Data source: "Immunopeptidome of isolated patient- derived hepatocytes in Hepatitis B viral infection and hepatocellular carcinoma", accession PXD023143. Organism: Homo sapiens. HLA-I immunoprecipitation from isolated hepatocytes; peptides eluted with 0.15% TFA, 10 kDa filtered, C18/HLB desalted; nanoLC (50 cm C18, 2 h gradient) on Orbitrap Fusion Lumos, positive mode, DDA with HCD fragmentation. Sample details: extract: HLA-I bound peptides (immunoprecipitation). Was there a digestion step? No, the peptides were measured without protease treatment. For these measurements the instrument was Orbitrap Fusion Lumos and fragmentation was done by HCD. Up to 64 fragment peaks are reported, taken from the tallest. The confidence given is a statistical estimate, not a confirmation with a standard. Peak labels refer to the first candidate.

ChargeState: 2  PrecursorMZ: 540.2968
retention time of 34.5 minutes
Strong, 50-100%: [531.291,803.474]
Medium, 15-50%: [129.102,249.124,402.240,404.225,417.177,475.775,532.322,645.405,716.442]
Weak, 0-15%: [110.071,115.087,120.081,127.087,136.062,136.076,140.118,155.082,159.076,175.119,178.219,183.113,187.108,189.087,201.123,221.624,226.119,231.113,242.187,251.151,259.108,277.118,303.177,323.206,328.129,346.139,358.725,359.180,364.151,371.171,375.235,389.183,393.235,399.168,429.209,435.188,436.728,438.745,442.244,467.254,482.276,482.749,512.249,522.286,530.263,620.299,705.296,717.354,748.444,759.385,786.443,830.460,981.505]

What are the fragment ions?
{"175.119": "y1+", "303.177": "y2+", "404.225": "y3+", "532.322": "y4+", "645.405": "y5+", "323.206": "y5++", "716.442": "y6+", "358.725": "y6++", "803.474": "y7+", "402.240": "y7++", "475.775": "y8++", "277.118": "b2+", "364.151": "b3+", "435.188": "b4+", "786.443": "y7-NH3+", "393.235": "y7-H2O++", "259.108": "b2-H2O+", "346.139": "b3-H2O+", "417.177": "b4-H2O+", "530.263": "b5-H2O+", "249.124": "a2+", "531.291": "precursor-H2O++", "159.076": "int SA", "242.187": "int LK", "120.081": "immonium F"}

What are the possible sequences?
EFSALKTQR
Estimated confidence: 99%
Could also be: none close

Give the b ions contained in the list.
b2, b3 and b4.